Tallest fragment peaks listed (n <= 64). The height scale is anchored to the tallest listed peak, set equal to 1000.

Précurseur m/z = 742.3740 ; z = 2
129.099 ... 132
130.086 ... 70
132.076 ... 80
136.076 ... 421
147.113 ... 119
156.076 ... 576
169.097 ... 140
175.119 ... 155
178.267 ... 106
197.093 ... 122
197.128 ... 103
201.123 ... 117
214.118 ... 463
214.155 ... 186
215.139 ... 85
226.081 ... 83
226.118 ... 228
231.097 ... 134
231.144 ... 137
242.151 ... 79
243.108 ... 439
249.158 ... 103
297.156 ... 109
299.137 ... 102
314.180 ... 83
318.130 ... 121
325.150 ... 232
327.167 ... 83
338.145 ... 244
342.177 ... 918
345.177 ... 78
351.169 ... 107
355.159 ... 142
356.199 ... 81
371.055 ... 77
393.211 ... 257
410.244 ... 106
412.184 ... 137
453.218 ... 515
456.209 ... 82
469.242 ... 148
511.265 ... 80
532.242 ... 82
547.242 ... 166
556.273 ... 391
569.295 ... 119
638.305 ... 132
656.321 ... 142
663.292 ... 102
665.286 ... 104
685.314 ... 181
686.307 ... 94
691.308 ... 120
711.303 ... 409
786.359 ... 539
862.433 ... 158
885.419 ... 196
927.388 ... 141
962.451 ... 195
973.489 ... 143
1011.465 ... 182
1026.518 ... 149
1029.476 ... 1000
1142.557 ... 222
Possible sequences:
1. VNQIGSVTESIEAH, 99%
Modified residues: none
Formula: C62H102N18O24
Matched intensity: 52%
Protein: Enolase (g.32430, A0A1B6FWI2)
Residues: 252-265
Observed mass: 1482.733 Da
Fragment annotation:
mz,ion
156.076,y(1)+
197.093,b(2)-NH3+
201.123,int VT
214.118,b(2)+
214.155,int QI-CO
231.097,int TE
242.151,int QI
243.108,int NQ
314.180,a(3)+
318.130,int TES
325.150,b(3)-NH3+
338.145,y(3)-H2O+
342.177,b(3)+
345.177,int GSVT
469.242,y(4)+
556.273,y(5)+
685.314,y(6)+
786.359,y(7)+
885.419,y(8)+
1011.465,y(10)-H2O+
1029.476,y(10)+
1142.557,y(11)+

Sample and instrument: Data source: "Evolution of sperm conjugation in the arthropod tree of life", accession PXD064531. The sample: organism: Cuerna striata; material: spermatostyles (pooled from several males); extract: SDS-PAGE gel slice, in-gel tryptic digest; fraction: gel slice 3. Digestion of the proteins employed trypsin. Instrument of acquisition: Orbitrap Fusion Lumos.